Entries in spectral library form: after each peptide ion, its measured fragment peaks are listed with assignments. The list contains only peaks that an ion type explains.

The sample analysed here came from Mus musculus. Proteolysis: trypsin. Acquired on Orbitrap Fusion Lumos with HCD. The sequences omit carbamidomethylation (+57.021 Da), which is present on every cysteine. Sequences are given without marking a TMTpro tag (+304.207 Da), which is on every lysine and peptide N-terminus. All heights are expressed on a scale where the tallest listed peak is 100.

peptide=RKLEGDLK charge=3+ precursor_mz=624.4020
305.215 (16) = cleaved tag, 451.321 (14) = y(1), 461.316 (9) = b(1), 564.404 (48) = y(2), 568.376 (19) = b(4) 2+, 618.401 (9) = parent-H2O 3+, 618.726 (43) = parent-NH3 3+, 645.890 (8) = b(6)-NH3 2+, 654.401 (100) = b(6) 2+, 705.945 (5) = y(7) 2+
710.941 (6) = b(7) 2+, 736.455 (10) = y(4), 1307.793 (18) = b(6)
Confidence: probable, 95%

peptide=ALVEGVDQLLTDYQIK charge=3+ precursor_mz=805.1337
136.076 (41) = Y immonium, 217.081 (14) = TD internal, 244.093 (23) = DQ internal, 451.320 (100) = y(1), 489.335 (28) = b(2), 564.405 (47) = y(2), 588.404 (47) = b(3), 692.464 (30) = y(3), 717.446 (41) = b(4), 774.469 (69) = b(5)
873.538 (46) = b(6), 988.562 (30) = b(7), 1071.603 (27) = y(6), 1116.620 (46) = b(8), 1229.705 (23) = b(9)
Confidence: secure, 99%

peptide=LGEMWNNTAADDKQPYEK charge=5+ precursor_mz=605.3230
101.071 (8) = Q immonium, 104.053 (10) = M immonium, 136.076 (13) = Y immonium, 159.092 (74) = W immonium, 216.098 (7) = NT internal, 229.093 (7) = NN internal, 233.129 (35) = PY-CO internal, 261.124 (11) = PY internal, 301.129 (6) = WN internal, 305.215 (42) = cleaved tag
418.299 (21) = b(1), 420.743 (29) = y(4) 2+, 451.320 (58) = y(1), 475.320 (18) = b(2), 548.337 (7) = DK internal, 561.370 (11) = KQ internal, 562.353 (13) = y(2)-H2O, 576.371 (11) = a(3), 580.363 (73) = y(2), 663.363 (14) = y(12) 3+
676.399 (6) = DKQ internal, 707.409 (13) = a(4), 717.397 (6) = b(4)-H2O, 734.402 (19) = ADDK internal, 735.404 (100) = b(4), 743.427 (29) = y(3), 791.422 (13) = DDKQ internal, 822.465 (7) = y(4)-H2O, 840.480 (55) = y(4), 921.483 (20) = b(5)
1035.527 (13) = b(6)
Confidence: secure, 99%

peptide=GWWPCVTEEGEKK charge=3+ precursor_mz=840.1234
159.092 (26) = W immonium, 230.096 (7) = PC-CO internal, 258.091 (19) = PC internal, 305.215 (43) = cleaved tag, 357.159 (10) = PCV internal, 362.236 (53) = b(1), 451.320 (50) = y(1), 458.207 (6) = PCVT internal, 520.320 (33) = a(2), 535.348 (14) = y(4) 2+
548.316 (100) = b(2), 599.869 (7) = y(5) 2+, 706.401 (55) = a(3), 714.909 (6) = y(7) 2+, 715.417 (6) = y(7) 2+ 13C, 734.395 (95) = b(3), 883.623 (12) = y(2), 892.993 (25) = y(10) 2+, 893.492 (36) = y(10) 2+ 13C, 986.033 (6) = y(11) 2+
986.535 (11) = y(11) 2+ 13C, 991.482 (12) = b(5), 1034.531 (7) = b(12) 2+, 1069.688 (16) = y(4), 1090.553 (7) = b(6), 1198.727 (8) = y(5), 1428.815 (8) = y(7), 1784.971 (13) = y(10), 1785.972 (17) = y(10) 13C
Confidence: secure, 99%